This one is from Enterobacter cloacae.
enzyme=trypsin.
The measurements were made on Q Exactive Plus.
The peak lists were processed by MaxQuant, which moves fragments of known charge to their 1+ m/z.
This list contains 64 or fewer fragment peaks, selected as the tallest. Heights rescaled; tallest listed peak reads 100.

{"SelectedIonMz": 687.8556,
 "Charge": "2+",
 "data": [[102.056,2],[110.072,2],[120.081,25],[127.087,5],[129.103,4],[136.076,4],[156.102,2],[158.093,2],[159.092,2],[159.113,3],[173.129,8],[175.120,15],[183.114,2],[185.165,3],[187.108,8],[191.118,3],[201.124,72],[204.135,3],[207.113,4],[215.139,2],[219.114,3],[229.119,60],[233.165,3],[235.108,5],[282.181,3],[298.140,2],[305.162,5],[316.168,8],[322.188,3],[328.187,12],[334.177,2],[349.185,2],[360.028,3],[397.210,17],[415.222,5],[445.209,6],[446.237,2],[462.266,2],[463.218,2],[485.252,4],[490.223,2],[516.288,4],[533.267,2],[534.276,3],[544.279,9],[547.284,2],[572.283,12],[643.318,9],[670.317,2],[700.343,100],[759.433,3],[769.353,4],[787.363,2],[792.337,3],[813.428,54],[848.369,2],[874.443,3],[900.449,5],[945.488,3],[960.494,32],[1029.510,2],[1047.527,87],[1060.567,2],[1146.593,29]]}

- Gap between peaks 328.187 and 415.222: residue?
  They sit 87.035 apart, and that matches serine (S) (residue mass 87.032).

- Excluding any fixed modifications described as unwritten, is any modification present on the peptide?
  No, none.

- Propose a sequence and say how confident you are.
  DIVSFLGASYFR
Confidence in the match: firm, 99%

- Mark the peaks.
  y1 175.120; y2 322.188; y3 485.252; y4 572.283; y5 643.318; y6 700.343; y7 813.428; y8 960.494; y9 1047.527; y10 1146.593; b2 229.119; b3 328.187; b4 415.222; y1-NH3 158.093; y2-NH3 305.162; y9-H2O 1029.510; b4-H2O 397.210; b5-H2O 544.279; a2 201.124; VS-CO internal 159.113; VS internal 187.108; SF-CO internal 207.113; SF internal 235.108; VSF-H2O internal 316.168; VSF internal 334.177; imm. F 120.081; imm. Y 136.076

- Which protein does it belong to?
  Glucans biosynthesis protein D (mdoD, A0A330GHN1), residues 173 to 184.